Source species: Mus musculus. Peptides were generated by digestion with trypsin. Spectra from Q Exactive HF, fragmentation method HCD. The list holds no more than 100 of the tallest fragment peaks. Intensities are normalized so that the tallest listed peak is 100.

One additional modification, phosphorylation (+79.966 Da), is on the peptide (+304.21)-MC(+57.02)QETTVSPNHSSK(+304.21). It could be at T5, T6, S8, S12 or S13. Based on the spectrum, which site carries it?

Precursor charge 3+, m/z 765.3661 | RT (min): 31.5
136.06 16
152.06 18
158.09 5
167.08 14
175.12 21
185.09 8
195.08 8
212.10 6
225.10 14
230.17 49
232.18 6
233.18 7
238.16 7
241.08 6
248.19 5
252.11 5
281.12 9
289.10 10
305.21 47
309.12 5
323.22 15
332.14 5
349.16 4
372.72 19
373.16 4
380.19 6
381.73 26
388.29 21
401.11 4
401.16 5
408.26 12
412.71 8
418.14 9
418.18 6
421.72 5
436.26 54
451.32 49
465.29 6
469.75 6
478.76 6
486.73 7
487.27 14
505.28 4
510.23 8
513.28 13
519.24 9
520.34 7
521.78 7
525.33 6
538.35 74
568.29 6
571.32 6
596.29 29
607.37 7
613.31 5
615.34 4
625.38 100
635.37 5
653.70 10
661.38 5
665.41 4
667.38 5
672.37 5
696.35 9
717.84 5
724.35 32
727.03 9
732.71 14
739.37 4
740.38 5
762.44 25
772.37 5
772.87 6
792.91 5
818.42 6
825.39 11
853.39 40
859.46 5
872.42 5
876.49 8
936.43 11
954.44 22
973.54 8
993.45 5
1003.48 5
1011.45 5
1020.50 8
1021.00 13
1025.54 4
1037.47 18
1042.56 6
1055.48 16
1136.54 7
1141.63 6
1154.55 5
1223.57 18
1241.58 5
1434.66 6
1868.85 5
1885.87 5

The signal assigned to b6 at 1055.48 and b7 at 1154.55 is compatible with S8 and not with T6. With the modification on S8 there is a fit to b5 at 954.44, b6 at 1055.48 and b7 at 1154.55; with it on T5 there is not. Take y4++ at 381.73, y3 at 625.38 and y4 at 762.44: this evidence fits S8 and not S12. The modification is placed on S8, which gives (+304.21)-MC(+57.02)QETTVS(+79.97)PNHSSK(+304.21).

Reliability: very strong, 99%
Annotated peaks: 451.32 = y1 +K(+304.21) | 538.35 = y2 +S | 625.38 = y3 +S | 762.44 = y4 +H | 381.73 = y4++ | 876.49 = y5 +N | 973.54 = y6 +P | 487.27 = y6++ | 436.26 = b1 +(+304.21)-M | 596.29 = b2 +C(+57.02) | 724.35 = b3 +Q | 853.39 = b4 +E | 954.44 = b5 +T | 1055.48 = b6 +T | 1154.55 = b7 +V | 520.34 = y2-H2O | 607.37 = y3-H2O | 372.72 = y4-H2O++ | 859.46 = y5-NH3 | 478.76 = y6-NH3++ | 1042.56 = y7-H3PO4 | 521.78 = y7-H3PO4++ | 1141.63 = y8-H3PO4 | 571.32 = y8-H3PO4++ | 672.37 = y10-H3PO4++ | 936.43 = b5-H2O | 1037.47 = b6-H2O | 1136.54 = b7-H2O | 1223.57 = b8-H3PO4 | 1434.66 = b10-H3PO4 | 408.26 = a1 | 568.29 = a2 | 696.35 = a3 | 825.39 = a4 | 732.71 = precursor-H3PO4+++ | 212.10 = int(PN) | 225.10 = int(HS) | 252.11 = int(NH) | 289.10 = int(C(+57.02)Q) | 349.16 = int(PNH) | 418.14 = int(C(+57.02)QE) | 305.21 = cleaved tag